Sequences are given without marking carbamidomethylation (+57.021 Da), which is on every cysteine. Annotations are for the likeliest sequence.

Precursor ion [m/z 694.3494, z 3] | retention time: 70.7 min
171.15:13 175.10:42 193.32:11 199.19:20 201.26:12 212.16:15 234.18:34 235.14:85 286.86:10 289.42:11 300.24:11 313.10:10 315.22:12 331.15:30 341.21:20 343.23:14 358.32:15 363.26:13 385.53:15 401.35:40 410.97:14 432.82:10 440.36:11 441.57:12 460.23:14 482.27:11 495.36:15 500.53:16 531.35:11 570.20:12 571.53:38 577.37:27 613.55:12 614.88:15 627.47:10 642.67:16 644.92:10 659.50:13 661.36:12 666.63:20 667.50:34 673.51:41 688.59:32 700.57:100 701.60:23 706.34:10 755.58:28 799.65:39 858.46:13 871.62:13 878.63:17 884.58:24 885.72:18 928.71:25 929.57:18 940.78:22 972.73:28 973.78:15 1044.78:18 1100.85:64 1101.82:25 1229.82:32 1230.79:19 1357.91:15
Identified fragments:
  175.10 y1
  201.26 y3^2+
  235.14 b2
  289.42 b5^2+
  385.53 b10^3+
  401.35 y3
  460.23 b4-18
  500.53 y4
  571.53 y5
  577.37 b5 or b10^2+
  688.59 p-18^3+
  700.57 y6
  701.60 y6 iso1
  706.34 b6-18
  799.65 y7
  928.71 y8
  929.57 y8 iso1
  972.73 y17^2+
  1100.85 y10
  1101.82 y10 iso1
  1229.82 y11
  1230.79 y11 iso1
  1357.91 y12
Call: HPNEVM(+15.99)KEGDEVEAVILR (prob. 0.99)
Chemical formula: C88H145N25O31S
Monoisotopic mass: 2080.0259 Da
Intensity explained: 52%
Backbone bonds with an ion: 13 of 17
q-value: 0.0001
Protein match: Small ribosomal subunit protein bS1 (DR_1983, Q9RSY6)
Species: Deinococcus radiodurans
Residues the ladder does not order: N3-V5, G9-D10

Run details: The sample under study is from Deinococcus radiodurans R1 = ATCC 13939 = DSM 20539. Conditions of this sample: strain: R1 (ATCC 13939); material: whole-cell lysate; genotype: wild type; treatment: 8-oxoG-modified RNA bait; medium: TGY; time: harvested at OD600 0.8; extract: RNA affinity pull-down eluate. The enzyme used for digestion was trypsin. Fragmented using HCD. MS2 resolution: low (0.5 m/z tolerance).